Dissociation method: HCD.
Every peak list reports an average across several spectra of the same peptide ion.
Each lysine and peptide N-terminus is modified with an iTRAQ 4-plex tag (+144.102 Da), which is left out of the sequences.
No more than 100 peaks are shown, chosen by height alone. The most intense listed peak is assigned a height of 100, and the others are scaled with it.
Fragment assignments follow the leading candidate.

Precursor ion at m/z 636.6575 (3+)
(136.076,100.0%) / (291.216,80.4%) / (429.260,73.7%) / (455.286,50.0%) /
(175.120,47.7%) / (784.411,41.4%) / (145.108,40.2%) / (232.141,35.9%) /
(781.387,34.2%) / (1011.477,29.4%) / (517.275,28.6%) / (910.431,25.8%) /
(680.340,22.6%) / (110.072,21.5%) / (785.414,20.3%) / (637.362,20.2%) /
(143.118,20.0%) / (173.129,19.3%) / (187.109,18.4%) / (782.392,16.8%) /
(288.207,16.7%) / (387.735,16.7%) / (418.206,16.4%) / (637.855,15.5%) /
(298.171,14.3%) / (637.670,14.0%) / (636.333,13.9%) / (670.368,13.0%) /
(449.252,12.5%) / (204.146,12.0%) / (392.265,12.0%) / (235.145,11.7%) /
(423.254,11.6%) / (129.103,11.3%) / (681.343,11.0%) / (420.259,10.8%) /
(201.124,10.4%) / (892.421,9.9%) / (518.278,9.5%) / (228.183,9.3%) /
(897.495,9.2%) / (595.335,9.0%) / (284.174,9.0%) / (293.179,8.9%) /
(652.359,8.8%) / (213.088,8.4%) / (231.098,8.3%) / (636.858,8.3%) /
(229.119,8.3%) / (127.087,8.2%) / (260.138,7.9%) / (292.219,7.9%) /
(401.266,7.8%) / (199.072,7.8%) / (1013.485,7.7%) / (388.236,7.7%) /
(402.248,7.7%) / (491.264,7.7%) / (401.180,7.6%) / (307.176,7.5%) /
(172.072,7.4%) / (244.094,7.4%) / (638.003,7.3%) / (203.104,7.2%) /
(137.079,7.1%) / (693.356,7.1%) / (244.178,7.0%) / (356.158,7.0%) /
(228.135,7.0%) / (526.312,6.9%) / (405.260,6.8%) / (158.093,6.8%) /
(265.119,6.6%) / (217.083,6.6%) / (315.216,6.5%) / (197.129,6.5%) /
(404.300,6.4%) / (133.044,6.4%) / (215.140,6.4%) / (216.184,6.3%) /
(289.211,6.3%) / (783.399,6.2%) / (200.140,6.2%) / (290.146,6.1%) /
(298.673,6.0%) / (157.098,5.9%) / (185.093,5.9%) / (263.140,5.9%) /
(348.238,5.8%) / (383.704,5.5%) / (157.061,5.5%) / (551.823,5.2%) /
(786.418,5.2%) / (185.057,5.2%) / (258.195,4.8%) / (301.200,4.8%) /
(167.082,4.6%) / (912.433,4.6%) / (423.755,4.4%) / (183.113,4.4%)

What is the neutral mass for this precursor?
(m/z − 1.00728) × 3 = 1906.951 Da.

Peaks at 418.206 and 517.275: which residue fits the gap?
The two peaks differ by 99.069; this matches valine (V), residue mass 99.068.

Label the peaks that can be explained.
136.076 is Y immonium | 429.260 is b3 | 175.120 is y1 | 784.411 is b7 | 145.108 is intact tag | 781.387 is y6 | 1011.477 is y8 | 517.275 is y4 | 910.431 is y7 | 680.340 is y5 | 785.414 is b7 M+1 | 782.392 is y6 M+1 | 418.206 is y3 | 670.368 is b6 | 235.145 is internal-YV-CO | 681.343 is y5 M+1 | 892.421 is y7-H2O | 518.278 is y4 M+1 | 897.495 is b8 | 595.335 is b5-H2O | 652.359 is b6-H2O | 213.088 is internal-TE-H2O | 231.098 is internal-TE | 401.266 is a3 | 401.180 is y3-NH3 | 172.072 is internal-GN | 244.094 is internal-QD | 203.104 is internal-TE-CO | 137.079 is Y immonium M+1 | 244.178 is b1 | 356.158 is internal-NPSG | 228.135 is internal-NL | 526.312 is b4 | 158.093 is y1-NH3 | 265.119 is internal-TY | 315.216 is b2 | 197.129 is internal-LT-H2O | 215.140 is internal-LT | 216.184 is a1 | 783.399 is y6 M+2 | 200.140 is internal-NL-CO | 290.146 is y2 | 157.098 is internal-PS-CO | 185.093 is internal-PS | 263.140 is internal-YV | 786.418 is b7 M+2 | 167.082 is internal-PS-H2O

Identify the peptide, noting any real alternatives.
{"VANPSGNLTETYVQDR": 0.99}

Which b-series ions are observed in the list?
b1, b2, b3, b4, b6, b7 and b8.

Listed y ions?
y1, y2, y3, y4, y5, y6, y7 and y8.

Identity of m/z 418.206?
The peak at m/z 418.206 belongs to y3, i.e. the last 3 residues (QDR), charge 1+.